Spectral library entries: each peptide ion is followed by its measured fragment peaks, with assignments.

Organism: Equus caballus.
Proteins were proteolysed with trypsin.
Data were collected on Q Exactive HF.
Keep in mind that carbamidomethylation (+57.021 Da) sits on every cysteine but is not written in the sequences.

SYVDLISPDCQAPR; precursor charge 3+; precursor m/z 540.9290
1. Masse 130.086, Int. 11
2. Masse 136.076, Int. 55 immonium Y
3. Masse 147.113, Int. 10
4. Masse 157.097, Int. 12 int(SP-CO)
5. Masse 175.119, Int. 30 y1
6. Masse 178.087, Int. 9
7. Masse 183.150, Int. 7
8. Masse 185.093, Int. 13 int(SP)
9. Masse 196.289, Int. 74
10. Masse 201.124, Int. 17 int(IS)
11. Masse 203.066, Int. 37
12. Masse 206.667, Int. 8
13. Masse 215.102, Int. 11 int(VD)
14. Masse 223.108, Int. 100 a2
15. Masse 229.119, Int. 13 int(DL)
16. Masse 244.094, Int. 9
17. Masse 251.103, Int. 14 b2
18. Masse 255.145, Int. 10 y2-NH3
19. Masse 272.172, Int. 26 y2
20. Masse 288.276, Int. 8
21. Masse 303.543, Int. 14
22. Masse 303.563, Int. 29
23. Masse 316.150, Int. 7 y5(2+)
24. Masse 342.949, Int. 7
25. Masse 343.208, Int. 14 y3
26. Masse 357.176, Int. 14
27. Masse 360.135, Int. 9 int(CQA)
28. Masse 405.139, Int. 7
29. Masse 423.031, Int. 9
30. Masse 456.128, Int. 8
31. Masse 471.266, Int. 9 y4
32. Masse 478.349, Int. 9
33. Masse 524.065, Int. 8
34. Masse 631.298, Int. 29 y5
35. Masse 694.350, Int. 7
36. Masse 701.837, Int. 9
37. Masse 722.302, Int. 12
38. Masse 746.325, Int. 48 y6
39. Masse 800.461, Int. 11
40. Masse 843.374, Int. 12 y7
41. Masse 930.411, Int. 12 y8
42. Masse 1004.582, Int. 8
43. Masse 1180.733, Int. 9
44. Masse 1396.225, Int. 9
ID confidence: 99%

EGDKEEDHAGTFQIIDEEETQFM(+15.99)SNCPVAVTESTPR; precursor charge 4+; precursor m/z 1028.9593
1. Masse 133.043, Int. 8 immonium C(cam)
2. Masse 136.076, Int. 4
3. Masse 138.055, Int. 3
4. Masse 138.151, Int. 2
5. Masse 140.257, Int. 2
6. Masse 143.082, Int. 2
7. Masse 143.118, Int. 3
8. Masse 147.091, Int. 2
9. Masse 148.184, Int. 2
10. Masse 155.082, Int. 3
11. Masse 156.077, Int. 7
12. Masse 157.033, Int. 2
13. Masse 169.134, Int. 27 int(PV-CO)
14. Masse 171.077, Int. 7
15. Masse 175.119, Int. 8 y1
16. Masse 184.071, Int. 2 int(SN-H2O)
17. Masse 195.077, Int. 3
18. Masse 197.129, Int. 13 int(PV)
19. Masse 199.179, Int. 2
20. Masse 202.082, Int. 4 int(SN)
21. Masse 203.103, Int. 2 int(ET-CO)
22. Masse 204.087, Int. 3
23. Masse 212.139, Int. 3
24. Masse 213.087, Int. 3 int(ET-H2O)
25. Masse 214.086, Int. 9
26. Masse 214.155, Int. 3
27. Masse 220.376, Int. 2
28. Masse 226.118, Int. 3
29. Masse 229.118, Int. 2 int(ID)
30. Masse 230.114, Int. 7 int(TQ)
31. Masse 231.098, Int. 3 int(ET)
32. Masse 241.082, Int. 3 int(EE-H2O)
33. Masse 245.077, Int. 8 int(ED)
34. Masse 255.146, Int. 12 y2-NH3
35. Masse 259.093, Int. 4 int(EE)
36. Masse 268.166, Int. 12 int(PVA)
37. Masse 272.172, Int. 19 y2
38. Masse 276.135, Int. 4 int(FQ)
39. Masse 295.112, Int. 8 int(FM(+15.99))
40. Masse 300.119, Int. 2
41. Masse 300.958, Int. 2
42. Masse 303.545, Int. 7
43. Masse 303.567, Int. 6
44. Masse 329.195, Int. 3
45. Masse 339.240, Int. 2
46. Masse 349.119, Int. 3 int(M(+15.99)SN)
47. Masse 356.194, Int. 2 y3-NH3
48. Masse 357.159, Int. 3 int(CPV)
49. Masse 362.115, Int. 2 int(SNC)
50. Masse 367.234, Int. 2 int(PVAV)
51. Masse 373.219, Int. 9 y3
52. Masse 374.118, Int. 3 int(EED)
53. Masse 388.134, Int. 2 int(EEE)
54. Masse 394.175, Int. 2
55. Masse 430.193, Int. 2 b4
56. Masse 453.161, Int. 2
57. Masse 460.251, Int. 21 y4
58. Masse 497.284, Int. 4
59. Masse 503.162, Int. 3 int(DEEE)
60. Masse 509.149, Int. 2 int(M(+15.99)SNC)
61. Masse 520.751, Int. 2
62. Masse 554.304, Int. 3
63. Masse 559.240, Int. 2 b5
64. Masse 570.298, Int. 3
65. Masse 586.203, Int. 2
66. Masse 589.295, Int. 16 y5
67. Masse 602.351, Int. 7
68. Masse 646.314, Int. 3
69. Masse 672.331, Int. 3 y6-H2O
70. Masse 690.342, Int. 63 y6
71. Masse 710.899, Int. 2
72. Masse 740.289, Int. 2
73. Masse 779.341, Int. 3 b14(2+)
74. Masse 785.293, Int. 3 b7-H2O
75. Masse 789.411, Int. 38 y7
76. Masse 803.302, Int. 2 b7
77. Masse 826.882, Int. 2 b15-H2O(2+)
78. Masse 860.448, Int. 59 y8
79. Masse 871.400, Int. 2
80. Masse 878.973, Int. 2
81. Masse 893.395, Int. 2 b16(2+)
82. Masse 904.461, Int. 9
83. Masse 910.469, Int. 3
84. Masse 922.353, Int. 3 b8-H2O
85. Masse 959.513, Int. 11 y9
86. Masse 968.462, Int. 3
87. Masse 993.390, Int. 3 b9-H2O
88. Masse 1011.399, Int. 3 b9
89. Masse 1038.562, Int. 2 y10-H2O
90. Masse 1056.440, Int. 3
91. Masse 1056.569, Int. 100 y10
92. Masse 1216.604, Int. 14 y11
93. Masse 1298.531, Int. 3 b12-H2O
94. Masse 1316.547, Int. 3 b12
95. Masse 1330.643, Int. 8 y12
96. Masse 1338.640, Int. 2
97. Masse 1363.570, Int. 2
98. Masse 1417.675, Int. 12 y13
99. Masse 1671.739, Int. 3
100. Masse 2282.016, Int. 2
ID confidence: 99%

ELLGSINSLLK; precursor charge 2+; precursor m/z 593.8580
1. Masse 133.086, Int. 8
2. Masse 136.076, Int. 66
3. Masse 147.071, Int. 6
4. Masse 154.123, Int. 5
5. Masse 157.134, Int. 6
6. Masse 170.117, Int. 10
7. Masse 178.054, Int. 5
8. Masse 185.129, Int. 7
9. Masse 197.129, Int. 22
10. Masse 202.082, Int. 7
11. Masse 215.139, Int. 100 a2
12. Masse 235.108, Int. 7
13. Masse 239.095, Int. 7
14. Masse 240.135, Int. 5
15. Masse 243.134, Int. 24 b2
16. Masse 249.161, Int. 5
17. Masse 250.163, Int. 6
18. Masse 285.010, Int. 32
19. Masse 299.062, Int. 9
20. Masse 303.551, Int. 50
21. Masse 315.167, Int. 8 int(SIN)
22. Masse 338.205, Int. 7 b3-H2O
23. Masse 342.183, Int. 5
24. Masse 349.196, Int. 6
25. Masse 355.070, Int. 26
26. Masse 393.536, Int. 5
27. Masse 460.314, Int. 9 y4
28. Masse 527.284, Int. 5
29. Masse 527.329, Int. 5
30. Masse 574.359, Int. 9 y5
31. Masse 687.440, Int. 10 y6
32. Masse 774.473, Int. 7 y7
33. Masse 831.491, Int. 30 y8
34. Masse 884.248, Int. 6
35. Masse 944.575, Int. 8 y9
ID confidence: 99%